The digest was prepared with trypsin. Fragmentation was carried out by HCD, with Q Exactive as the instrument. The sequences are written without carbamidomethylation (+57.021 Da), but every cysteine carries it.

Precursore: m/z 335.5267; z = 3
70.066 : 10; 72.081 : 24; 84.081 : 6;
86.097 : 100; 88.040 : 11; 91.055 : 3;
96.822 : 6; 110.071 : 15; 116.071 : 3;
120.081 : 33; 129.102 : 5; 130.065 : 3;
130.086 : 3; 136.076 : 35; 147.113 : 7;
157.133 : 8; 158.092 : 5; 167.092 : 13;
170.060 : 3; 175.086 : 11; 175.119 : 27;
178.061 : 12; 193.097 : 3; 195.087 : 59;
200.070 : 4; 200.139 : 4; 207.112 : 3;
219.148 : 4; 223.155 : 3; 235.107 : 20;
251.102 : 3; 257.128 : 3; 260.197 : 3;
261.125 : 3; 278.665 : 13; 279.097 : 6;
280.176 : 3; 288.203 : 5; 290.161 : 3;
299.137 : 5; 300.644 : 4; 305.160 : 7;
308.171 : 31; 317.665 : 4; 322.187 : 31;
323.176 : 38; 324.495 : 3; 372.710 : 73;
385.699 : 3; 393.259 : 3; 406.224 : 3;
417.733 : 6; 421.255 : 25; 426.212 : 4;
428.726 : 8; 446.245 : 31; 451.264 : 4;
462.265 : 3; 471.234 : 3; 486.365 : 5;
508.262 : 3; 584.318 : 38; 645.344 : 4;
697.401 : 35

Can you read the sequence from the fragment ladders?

The precursor appears at m/z 335.5267 with charge 3+; its neutral mass is 1003.558 Da.

y series, read from the C-terminus, beginning at water plus a proton (19.018):
y1 175.119: +156.101 = R
y2 322.187: +147.068 = F
y 697.401: +375.214 = an unread stretch
Difference between MH+ and the last y ion: 307.16 = an unread stretch

Reading from the N-terminal end, the b series starts at a proton (1.007):
b 308.171: +307.164 = an unread stretch
b 421.255: +113.084 = L/I
b 584.318: +163.063 = Y
Gap from the last b ion to MH+ - H2O: 402.24 = an unread stretch

The complement of y 322.187 lies 99.07 from b 584.318: V

Putting the steps together: <307.164>LYVFR. This is not a full sequence. I and L are not distinguished.

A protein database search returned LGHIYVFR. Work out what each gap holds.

Gap 307.164 -> LGH (307.164)
Calculated mass 1003.560 Da; observed 1003.558 Da.

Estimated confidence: 0.99
Peak labels:
m/z 86.10: imm(L/I)
m/z 195.09: GH internal
m/z 584.32: b5
m/z 136.08: imm(Y)
m/z 697.40: y5
m/z 120.08: imm(F)
m/z 446.25: y7(2+)
m/z 322.19: y2
m/z 308.17: b3
m/z 175.12: y1
m/z 421.26: b4
m/z 72.08: imm(V)
m/z 110.07: imm(H)
m/z 167.09: GH-CO internal
m/z 305.16: y2-NH3
m/z 417.73: y6(2+)
m/z 158.09: y1-NH3
m/z 471.23: GHIY internal
m/z 393.26: a4
m/z 280.18: a3
m/z 290.16: b3-H2O